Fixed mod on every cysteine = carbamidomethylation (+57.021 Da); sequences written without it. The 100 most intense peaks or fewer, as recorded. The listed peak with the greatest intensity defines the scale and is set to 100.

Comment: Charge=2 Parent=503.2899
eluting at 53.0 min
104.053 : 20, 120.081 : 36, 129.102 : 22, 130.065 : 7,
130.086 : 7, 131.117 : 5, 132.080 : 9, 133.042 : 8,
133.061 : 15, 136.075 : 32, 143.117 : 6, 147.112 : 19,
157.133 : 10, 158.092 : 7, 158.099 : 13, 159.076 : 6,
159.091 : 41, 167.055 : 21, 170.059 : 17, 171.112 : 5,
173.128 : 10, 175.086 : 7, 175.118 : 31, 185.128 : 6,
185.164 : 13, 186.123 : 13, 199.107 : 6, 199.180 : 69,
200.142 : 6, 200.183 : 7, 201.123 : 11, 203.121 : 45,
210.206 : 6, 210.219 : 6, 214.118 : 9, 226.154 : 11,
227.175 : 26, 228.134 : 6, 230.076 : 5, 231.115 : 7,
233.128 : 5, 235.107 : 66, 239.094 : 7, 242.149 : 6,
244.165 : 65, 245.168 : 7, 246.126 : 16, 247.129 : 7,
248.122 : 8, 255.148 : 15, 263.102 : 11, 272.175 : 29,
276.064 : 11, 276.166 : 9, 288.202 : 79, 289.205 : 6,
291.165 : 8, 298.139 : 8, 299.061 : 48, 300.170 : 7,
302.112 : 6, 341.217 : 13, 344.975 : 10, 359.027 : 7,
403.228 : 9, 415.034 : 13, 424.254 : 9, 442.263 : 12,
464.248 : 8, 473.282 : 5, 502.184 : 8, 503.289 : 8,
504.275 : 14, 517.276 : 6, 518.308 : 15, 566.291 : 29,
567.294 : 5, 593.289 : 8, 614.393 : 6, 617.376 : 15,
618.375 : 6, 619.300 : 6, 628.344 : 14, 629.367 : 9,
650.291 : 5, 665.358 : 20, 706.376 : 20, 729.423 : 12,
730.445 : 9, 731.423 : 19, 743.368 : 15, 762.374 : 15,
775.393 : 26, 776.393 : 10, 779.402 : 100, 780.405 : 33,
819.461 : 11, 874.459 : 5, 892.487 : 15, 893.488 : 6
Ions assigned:
136.075: imm(Y)
158.092: y1-NH3
175.118: y1
199.180: a2
200.183: a2 isotope
227.175: b2
288.202: y2
289.205: y2 isotope
341.217: b3
403.228: y3
503.289: p^2+
566.291: y4
567.294: y4 isotope
665.358: y5
762.374: y6-NH3
779.402: y6
780.405: y6 isotope
892.487: y7
893.488: y7 isotope
Sequence: LLNVYDLR (prob. 99%)
Chemical formula: C46H76N12O13; Precursor error: -0.2 ppm; Bonds covered: 7 of 7; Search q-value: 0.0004; From protein: PAN2-PAN3 deadenylation complex catalytic subunit PAN2 (LOC116298623, A0A6P8I525); Residues: 218-225; Measured neutral mass: 1004.565 Da; Stretches of unproven order: none

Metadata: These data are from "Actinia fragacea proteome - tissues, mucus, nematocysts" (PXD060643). This one is from Actinia fragacea. Proteome survey of the sea anemone Actinia fragacea, comparing the venomous nematocyst extract with four tissues (acrorhagi, tentacles, mesenteric filaments, column) and mucus secretion. Nematocysts were isolated from pooled tentacles of specimen batches, and tissues and mucus were dissected from three specimens, to catalogue toxins, antimicrobial peptides and other bioactive proteins. Sample conditions: material: nematocysts; extract: SDT buffer protein extract, trypsin digest. Proteins were digested with trypsin. Measurements were performed with Q Exactive HF as the instrument.